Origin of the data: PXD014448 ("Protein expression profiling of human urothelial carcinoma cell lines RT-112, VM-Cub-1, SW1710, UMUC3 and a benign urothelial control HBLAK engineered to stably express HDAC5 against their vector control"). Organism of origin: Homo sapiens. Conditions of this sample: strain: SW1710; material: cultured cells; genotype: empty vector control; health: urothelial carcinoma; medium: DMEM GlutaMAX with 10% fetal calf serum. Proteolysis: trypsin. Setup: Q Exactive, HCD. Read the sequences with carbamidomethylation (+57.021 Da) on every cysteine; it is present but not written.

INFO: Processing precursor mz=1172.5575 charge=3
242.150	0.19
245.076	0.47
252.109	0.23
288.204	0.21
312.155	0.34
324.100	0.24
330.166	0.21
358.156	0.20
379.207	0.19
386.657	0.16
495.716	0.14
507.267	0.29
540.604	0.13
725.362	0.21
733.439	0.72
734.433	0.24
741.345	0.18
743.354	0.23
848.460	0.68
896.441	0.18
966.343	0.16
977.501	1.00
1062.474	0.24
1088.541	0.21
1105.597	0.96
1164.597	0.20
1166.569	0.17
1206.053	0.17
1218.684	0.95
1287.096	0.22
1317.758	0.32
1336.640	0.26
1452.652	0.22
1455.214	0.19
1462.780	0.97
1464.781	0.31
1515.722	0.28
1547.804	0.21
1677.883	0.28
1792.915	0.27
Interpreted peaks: 242.150 internal-IQ, 245.076 b2, 324.100 internal-YC, 330.166 a3, 358.156 b3, 379.207 y3, 507.267 y4, 733.439 y6, 743.354 b6, 848.460 y7, 977.501 y8, 1088.541 b9-H2O, 1105.597 y9, 1166.569 precursor-H2O+++, 1218.684 y10, 1287.096 y21++, 1317.758 y11, 1336.640 y22++, 1515.722 y25++
Top candidate: EDIQKETVYCLN(+0.98)DDDETEVLKEDIIQGFR, probability 65%; else EDIQKETVYCLNDDDETEVLKEDIIQGFR selected as M+1, probability 20%
Protein match: X-ray repair cross-complementing protein 5 (XRCC5, P13010) | Protein positions: 287-315 | Taxon: Homo sapiens | Precursor neutral mass: 3514.651 Da